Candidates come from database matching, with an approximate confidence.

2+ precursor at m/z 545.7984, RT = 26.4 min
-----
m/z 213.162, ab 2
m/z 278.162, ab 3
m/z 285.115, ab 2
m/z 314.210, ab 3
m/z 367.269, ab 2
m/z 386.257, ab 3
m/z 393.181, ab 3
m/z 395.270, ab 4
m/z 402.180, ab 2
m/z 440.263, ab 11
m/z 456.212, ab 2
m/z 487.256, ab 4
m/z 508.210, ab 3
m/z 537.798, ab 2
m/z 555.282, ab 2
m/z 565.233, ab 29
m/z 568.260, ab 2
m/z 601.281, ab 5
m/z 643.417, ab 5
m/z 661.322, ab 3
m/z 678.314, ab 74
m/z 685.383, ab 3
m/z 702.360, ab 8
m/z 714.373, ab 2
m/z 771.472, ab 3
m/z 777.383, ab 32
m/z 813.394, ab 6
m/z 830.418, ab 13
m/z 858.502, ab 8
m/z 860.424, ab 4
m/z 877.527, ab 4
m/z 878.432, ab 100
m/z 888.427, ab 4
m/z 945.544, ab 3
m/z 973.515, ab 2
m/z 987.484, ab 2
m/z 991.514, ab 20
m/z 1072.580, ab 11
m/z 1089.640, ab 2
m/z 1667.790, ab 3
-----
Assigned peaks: 878.432 y8 | 678.314 y6 | 777.383 y7 | 565.233 y5 | 991.514 y9 | 395.270 b4-H2O | 487.256 y9-H2O++ | 860.424 y8-H2O | 314.210 b3 | 508.210 y4 | 393.181 y3 | 213.162 b2 | 973.515 y9-H2O
Peptide candidates: {"VLTVLGDDMK": "99%"}
Calculated monoisotopic mass: 1089.5740 Da
Precursor mass error: +7.6 ppm
Intensity explained: 71%
Backbone bonds with an ion: 7 of 9
From protein: Eukaryotic translation elongation factor 1 epsilon-1 (AM587_10016845, W2LIA0)
Position in protein: 187-196
Organism: Phytophthora nicotianae
Observed mass: 1089.582 Da
Stretches of unproven order: D8-K10

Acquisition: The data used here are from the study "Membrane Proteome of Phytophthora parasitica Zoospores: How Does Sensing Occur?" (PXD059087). The sample comes from Phytophthora nicotianae. The sample: material: zoospore flagella membrane fraction; time: zoospore stage; medium: V8 liquid medium, then 2% water agar for 7 days, zoospores released in water; extract: membrane-enriched (Mem-PER), SDS-PAGE gel band in-gel tryptic digest. The sample was digested using trypsin. MS instrument: timsTOF Pro.